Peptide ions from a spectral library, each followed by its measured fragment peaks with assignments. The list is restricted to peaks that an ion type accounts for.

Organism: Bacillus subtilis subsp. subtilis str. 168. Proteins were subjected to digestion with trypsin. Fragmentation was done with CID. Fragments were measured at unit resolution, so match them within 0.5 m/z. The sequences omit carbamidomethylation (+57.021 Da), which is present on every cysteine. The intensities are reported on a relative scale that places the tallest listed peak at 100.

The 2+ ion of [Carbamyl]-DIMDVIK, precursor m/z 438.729
(730.31) 20 b6+
(718.49) 51 y6+
(712.49) 4 b6-H2O+
(617.38) 7 b5+
(605.43) 100 y5+
(474.29) 24 y4+
(429.86) 33 parent-H2O++
(385.29) 6 b3-H2O+
(359.68) 24 y6++
(272.19) 24 b2+
(260.33) 3 y2+
(159.08) 8 b1+
(147.15) 4 y1+
Reliability: 85%